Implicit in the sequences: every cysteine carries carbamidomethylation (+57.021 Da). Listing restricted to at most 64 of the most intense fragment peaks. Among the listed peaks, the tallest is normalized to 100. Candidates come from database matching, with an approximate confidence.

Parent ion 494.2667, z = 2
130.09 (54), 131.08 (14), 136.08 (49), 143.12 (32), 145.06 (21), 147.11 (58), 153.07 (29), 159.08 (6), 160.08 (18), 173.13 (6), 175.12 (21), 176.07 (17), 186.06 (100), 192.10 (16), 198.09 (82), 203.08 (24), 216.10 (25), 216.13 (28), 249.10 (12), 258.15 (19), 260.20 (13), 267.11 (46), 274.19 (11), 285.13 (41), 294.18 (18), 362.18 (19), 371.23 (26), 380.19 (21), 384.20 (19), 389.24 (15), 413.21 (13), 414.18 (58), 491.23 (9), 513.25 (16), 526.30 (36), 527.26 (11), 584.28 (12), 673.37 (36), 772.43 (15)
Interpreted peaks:
147.11,y1
260.20,y2
389.24,y3
526.30,y4
673.37,y5
772.43,y6
145.06,b2
216.10,b3
130.09,y1-NH3
371.23,y3-H2O
198.09,b3-H2O
258.15,int(SAV)
362.18,int(HEI-H2O)
380.19,int(HEI)
384.20,int(VFH)
414.18,int(FHE)
513.25,int(VFHE)
527.26,int(FHEI)
Putative IDs:
- GSAVFHEIK 99%
Modified residues: none | Calculated mass: 986.5185 Da | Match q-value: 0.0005 | Taxon: Equus caballus | Measured neutral mass: 986.519 Da | Stretches of unproven order: G1-S2

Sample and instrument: The sample was obtained from Equus caballus. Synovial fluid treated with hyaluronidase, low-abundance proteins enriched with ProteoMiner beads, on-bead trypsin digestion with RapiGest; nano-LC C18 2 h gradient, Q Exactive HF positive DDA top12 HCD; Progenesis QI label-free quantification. Conditions of this sample: material: synovial fluid; health: osteochondrosis; extract: ProteoMiner low-abundance protein enrichment, on-bead tryptic digest. Digestion protease: trypsin.